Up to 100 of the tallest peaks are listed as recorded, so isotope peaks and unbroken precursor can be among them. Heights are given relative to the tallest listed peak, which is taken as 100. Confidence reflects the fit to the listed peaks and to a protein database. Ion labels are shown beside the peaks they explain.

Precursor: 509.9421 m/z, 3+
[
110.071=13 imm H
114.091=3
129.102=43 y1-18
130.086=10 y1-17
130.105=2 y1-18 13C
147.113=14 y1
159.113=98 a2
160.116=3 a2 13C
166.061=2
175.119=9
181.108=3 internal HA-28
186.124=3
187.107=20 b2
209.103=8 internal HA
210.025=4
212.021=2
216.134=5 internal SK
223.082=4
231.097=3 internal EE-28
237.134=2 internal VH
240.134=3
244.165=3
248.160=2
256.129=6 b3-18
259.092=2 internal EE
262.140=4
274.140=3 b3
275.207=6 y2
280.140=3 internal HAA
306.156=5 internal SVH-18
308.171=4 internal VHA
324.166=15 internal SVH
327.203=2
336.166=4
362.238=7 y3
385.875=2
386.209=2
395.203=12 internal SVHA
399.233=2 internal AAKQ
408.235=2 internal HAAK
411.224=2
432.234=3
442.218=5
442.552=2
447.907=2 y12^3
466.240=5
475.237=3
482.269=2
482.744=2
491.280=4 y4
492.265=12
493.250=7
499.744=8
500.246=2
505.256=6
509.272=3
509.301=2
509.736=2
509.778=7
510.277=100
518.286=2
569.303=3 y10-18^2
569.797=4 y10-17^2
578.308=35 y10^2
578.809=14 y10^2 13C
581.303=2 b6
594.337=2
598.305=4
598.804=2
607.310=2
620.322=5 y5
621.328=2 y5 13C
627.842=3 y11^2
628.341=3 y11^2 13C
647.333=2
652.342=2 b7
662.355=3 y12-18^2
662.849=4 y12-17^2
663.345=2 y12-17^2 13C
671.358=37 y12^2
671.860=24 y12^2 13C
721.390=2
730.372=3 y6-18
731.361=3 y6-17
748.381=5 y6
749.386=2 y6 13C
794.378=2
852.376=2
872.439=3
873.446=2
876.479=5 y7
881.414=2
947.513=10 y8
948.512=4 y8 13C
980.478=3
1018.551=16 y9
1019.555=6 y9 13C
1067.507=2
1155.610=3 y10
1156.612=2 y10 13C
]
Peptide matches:
1. SVSVHAAKQEESKK, probability 99%
PTMs: none | Molecular formula: C64H110N20O23 | Measured neutral mass: 1526.804 Da

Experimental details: Sample: Homo sapiens. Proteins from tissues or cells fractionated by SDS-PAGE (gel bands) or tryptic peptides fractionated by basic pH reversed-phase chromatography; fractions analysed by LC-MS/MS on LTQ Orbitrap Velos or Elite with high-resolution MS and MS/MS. Experimental condition: clinical group: histologically normal; time: adult; material: frontal cortex; extract: basic reversed-phase peptide fractionation; method: basic reversed-phase fractionation, LTQ Orbitrap Elite; fraction: 05. Fragment ions were generated by HCD.